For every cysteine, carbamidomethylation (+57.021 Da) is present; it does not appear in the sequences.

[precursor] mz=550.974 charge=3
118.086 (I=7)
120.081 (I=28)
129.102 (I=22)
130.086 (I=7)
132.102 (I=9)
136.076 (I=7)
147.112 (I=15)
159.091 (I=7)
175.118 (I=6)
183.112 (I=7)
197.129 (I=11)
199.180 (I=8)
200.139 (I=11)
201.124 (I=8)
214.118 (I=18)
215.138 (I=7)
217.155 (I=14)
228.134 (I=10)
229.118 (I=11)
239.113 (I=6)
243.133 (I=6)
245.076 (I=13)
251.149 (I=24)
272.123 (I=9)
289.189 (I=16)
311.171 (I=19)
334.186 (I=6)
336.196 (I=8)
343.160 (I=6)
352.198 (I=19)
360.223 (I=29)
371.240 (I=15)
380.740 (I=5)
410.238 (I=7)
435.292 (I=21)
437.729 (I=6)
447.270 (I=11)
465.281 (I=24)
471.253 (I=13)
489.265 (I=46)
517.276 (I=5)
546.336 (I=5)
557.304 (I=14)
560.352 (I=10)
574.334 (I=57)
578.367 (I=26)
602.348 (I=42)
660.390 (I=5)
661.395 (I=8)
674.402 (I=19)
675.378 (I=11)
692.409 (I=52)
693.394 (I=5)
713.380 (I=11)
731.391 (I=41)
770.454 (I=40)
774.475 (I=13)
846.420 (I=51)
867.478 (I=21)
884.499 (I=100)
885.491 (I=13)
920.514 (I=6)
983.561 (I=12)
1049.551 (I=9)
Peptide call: LHTLLNLDEIEAAAK - 99%
Modifications: none; Share of listed intensity explained: 57%; From protein: L-lactate dehydrogenase (cytochrome) (SMACR_00310, A0A8S9A964); Measured neutral mass: 1649.900 Da; Order taken from the database: L1-H2
Fragment annotation: 147.11 (y_1), 289.19 (y_3), 360.22 (y_4), 489.27 (y_5), 602.35 (y_6), 731.39 (y_7), 846.42 (y_8), 251.15 (b_2), 352.20 (b_3), 465.28 (b_4), 578.37 (b_5), 692.41 (b_6), 920.51 (b_8), 1049.55 (b_9), 129.10 (y_1-H2O), 130.09 (y_1-NH3), 200.14 (y_2-H2O), 201.12 (y_2-NH3), 471.25 (y_5-H2O), 713.38 (y_7-H2O), 334.19 (b_3-H2O), 447.27 (b_4-H2O), 560.35 (b_5-H2O), 674.40 (b_6-H2O), 675.38 (b_6-NH3), 197.13 (TL-H2O internal), 214.12 (AAA internal), 215.14 (TL internal), 228.13 (LN internal), 229.12 (LD internal), 239.11 (HT internal), 243.13 (EI internal), 245.08 (DE internal), 272.12 (EAA internal), 343.16 (NLD internal)

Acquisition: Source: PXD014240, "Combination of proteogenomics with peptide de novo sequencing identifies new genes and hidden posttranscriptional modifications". The sample under study is from Sordaria macrospora. Enzyme: trypsin.